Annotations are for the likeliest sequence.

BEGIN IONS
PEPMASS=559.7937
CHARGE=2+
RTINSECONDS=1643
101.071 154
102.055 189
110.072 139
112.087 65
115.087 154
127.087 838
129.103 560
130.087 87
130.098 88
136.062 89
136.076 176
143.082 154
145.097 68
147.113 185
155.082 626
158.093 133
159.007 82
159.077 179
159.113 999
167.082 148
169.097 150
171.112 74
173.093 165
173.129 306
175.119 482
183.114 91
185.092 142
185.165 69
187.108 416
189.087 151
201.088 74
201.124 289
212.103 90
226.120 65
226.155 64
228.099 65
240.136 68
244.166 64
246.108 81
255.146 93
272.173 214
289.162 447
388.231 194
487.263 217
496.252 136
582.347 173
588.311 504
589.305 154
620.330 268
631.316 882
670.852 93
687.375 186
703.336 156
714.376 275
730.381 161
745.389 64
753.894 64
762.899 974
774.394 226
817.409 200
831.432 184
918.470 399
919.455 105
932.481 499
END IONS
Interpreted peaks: 112.087: imm R-NH3 | 158.093: y1-NH3 | 173.129: a2 | 175.119: y1 | 183.114: b2-H2O | 201.124: b2 | 289.162: y2 | 388.231: y3 | 631.316: y6 | 730.381: y7 | 817.409: y8 | 918.470: y9
Assignment: VTTSVAGDVNR (prob. 99%)
PTMs: none; Molecular formula: C45H79N15O18; Monoisotopic mass: 1117.5728 Da; Backbone bonds with an ion: 7 of 10; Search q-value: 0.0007; Stretches of unproven order: V1-T2, A6-D8

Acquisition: The analysed material came from Drosophila melanogaster. enzyme=trypsin. Data were collected with HCD fragmentation on Q Exactive.